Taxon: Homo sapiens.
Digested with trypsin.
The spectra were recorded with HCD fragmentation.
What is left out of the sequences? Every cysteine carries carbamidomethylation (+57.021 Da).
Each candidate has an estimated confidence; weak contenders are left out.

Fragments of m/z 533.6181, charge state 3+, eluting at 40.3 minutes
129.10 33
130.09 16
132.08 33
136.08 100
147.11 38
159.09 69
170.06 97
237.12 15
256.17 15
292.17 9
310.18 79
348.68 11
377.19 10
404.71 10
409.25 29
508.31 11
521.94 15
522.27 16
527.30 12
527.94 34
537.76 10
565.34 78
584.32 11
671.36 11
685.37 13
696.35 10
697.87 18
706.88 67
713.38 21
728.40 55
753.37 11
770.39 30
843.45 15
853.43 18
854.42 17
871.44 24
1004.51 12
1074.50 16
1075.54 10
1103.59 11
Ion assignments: 147.11 is y1, 310.18 is y2, 409.25 is y3, 508.31 is y4, 565.34 is y5, 728.40 is y6, 713.38 is b6, 130.09 is y1-NH3, 292.17 is y2-H2O, 348.68 is b6-NH3++, 854.42 is b8-NH3, 1074.50 is b10-NH3, 537.76 is b10-NH3++, 129.10 is a1, 527.94 is prec-NH3+++, 256.17 is internal-GVV, 136.08 is Y immonium
Hits:
1. [Carbamyl]-IEKIGEGTYGVVYK 99%
PTMs: carbamylation on the N-terminus; Precursor error: -1.7 ppm; Bonds covered: 7 of 13; From protein: Cyclin-dependent kinase 1 (CDK1, P06493); Location: 7-20; Measured neutral mass: 1597.832 Da; Order not fixed by the main ion series: I1-E6, G7-T8